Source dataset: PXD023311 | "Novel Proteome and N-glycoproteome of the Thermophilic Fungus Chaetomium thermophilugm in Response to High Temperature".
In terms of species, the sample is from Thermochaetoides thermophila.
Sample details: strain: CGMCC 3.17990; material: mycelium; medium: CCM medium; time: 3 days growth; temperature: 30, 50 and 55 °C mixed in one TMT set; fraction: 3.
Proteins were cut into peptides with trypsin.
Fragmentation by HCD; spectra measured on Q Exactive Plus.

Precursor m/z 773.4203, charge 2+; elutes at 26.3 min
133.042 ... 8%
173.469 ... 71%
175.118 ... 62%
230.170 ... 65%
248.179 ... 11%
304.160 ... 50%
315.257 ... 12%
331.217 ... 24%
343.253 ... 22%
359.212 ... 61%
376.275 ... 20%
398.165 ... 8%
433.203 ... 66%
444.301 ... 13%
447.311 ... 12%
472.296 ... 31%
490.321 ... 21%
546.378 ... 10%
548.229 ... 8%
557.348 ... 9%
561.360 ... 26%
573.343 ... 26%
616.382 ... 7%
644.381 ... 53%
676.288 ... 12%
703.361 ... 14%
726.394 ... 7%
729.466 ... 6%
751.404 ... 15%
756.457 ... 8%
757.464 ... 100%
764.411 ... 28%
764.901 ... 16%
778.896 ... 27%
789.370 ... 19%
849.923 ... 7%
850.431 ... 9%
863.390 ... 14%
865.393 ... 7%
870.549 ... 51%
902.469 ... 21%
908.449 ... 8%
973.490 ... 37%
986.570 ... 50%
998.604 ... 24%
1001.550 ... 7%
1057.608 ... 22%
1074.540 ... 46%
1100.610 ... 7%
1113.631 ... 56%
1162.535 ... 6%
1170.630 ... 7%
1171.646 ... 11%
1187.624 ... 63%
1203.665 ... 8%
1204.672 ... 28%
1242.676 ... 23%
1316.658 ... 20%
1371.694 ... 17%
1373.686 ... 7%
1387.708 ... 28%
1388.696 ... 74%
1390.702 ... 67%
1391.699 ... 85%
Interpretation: (tmt)-ELTALIQDEER [99%]
Monoisotopic mass: 1544.8249 Da; Precursor error: +0.7 ppm; Source protein: ENTH domain-containing protein (CTHT_0042580, G0SAK2); Location: 128-138; Organism: Chaetomium thermophilum; Observed mass: 1544.826 Da; Order not fixed by the main ion series: none
Ions assigned: 175.118 y1; 304.160 y2; 433.203 y3; 548.229 y4; 676.288 y5; 789.370 y6; 973.490 y8; 1074.540 y9; 1187.624 y10; 359.212 b1; 472.296 b2; 573.343 b3; 644.381 b4; 757.464 b5; 870.549 b6; 998.604 b7; 1113.631 b8; 1242.676 b9; 331.217 a1; 444.301 a2; 616.382 a4; 729.466 a5; 764.411 p-18^2; 764.901 p-17^2; 230.170 tag ion